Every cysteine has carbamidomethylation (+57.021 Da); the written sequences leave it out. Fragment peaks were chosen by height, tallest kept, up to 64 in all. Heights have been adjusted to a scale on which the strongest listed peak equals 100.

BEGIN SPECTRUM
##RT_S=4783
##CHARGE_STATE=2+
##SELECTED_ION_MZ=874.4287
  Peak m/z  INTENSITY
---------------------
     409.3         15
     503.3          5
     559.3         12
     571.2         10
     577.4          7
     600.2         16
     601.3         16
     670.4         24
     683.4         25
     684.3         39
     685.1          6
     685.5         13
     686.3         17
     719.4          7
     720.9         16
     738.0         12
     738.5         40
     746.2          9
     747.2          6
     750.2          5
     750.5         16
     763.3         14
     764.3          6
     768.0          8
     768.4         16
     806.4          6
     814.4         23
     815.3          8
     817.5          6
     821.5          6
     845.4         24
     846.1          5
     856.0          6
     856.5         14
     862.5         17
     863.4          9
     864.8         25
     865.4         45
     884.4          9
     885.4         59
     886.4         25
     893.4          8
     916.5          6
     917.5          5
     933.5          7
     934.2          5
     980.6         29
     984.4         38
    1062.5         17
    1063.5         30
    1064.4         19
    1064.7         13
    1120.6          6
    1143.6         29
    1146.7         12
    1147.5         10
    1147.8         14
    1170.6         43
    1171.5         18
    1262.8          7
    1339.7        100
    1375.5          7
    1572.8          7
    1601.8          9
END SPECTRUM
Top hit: SGYTPVYSSSSCVLIK, probability 99%
Modified residues: only the fixed ones | Elemental formula: C77H122N18O26S | Bond coverage: 9 of 15 | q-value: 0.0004 | Protein match: Uncharacterized protein (AB1Y20_015965, A0AB34K217) | Location: 245-260 | Protein's organism: Prymnesium parvum | Neutral mass: 1746.843 Da
Fragment matches:
mz,ion
409.3,b(4)
577.4,a(6)
670.4,y(12)^2
719.4,y(6)
720.9,y(13)^2
750.5,b(7)-18
768.4,b(7)
806.4,y(7)
865.4,parent-18^2
893.4,y(8)
980.6,y(9)
1143.6,y(10)
1339.7,y(12)
1375.5,b(13)
1601.8,b(15)

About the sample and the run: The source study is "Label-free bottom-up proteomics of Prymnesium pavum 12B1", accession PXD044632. The origin of the sample is Prymnesium parvum. Recorded for this sample: strain: 12B1; material: lyophilized cell pellet; extract: tryptic peptides (urea/SDS lysate). The protease used was trypsin. The instrument in this experiment was Orbitrap Fusion; ions were fragmented by CID. The fragment scans are low resolution (about ±0.5 m/z).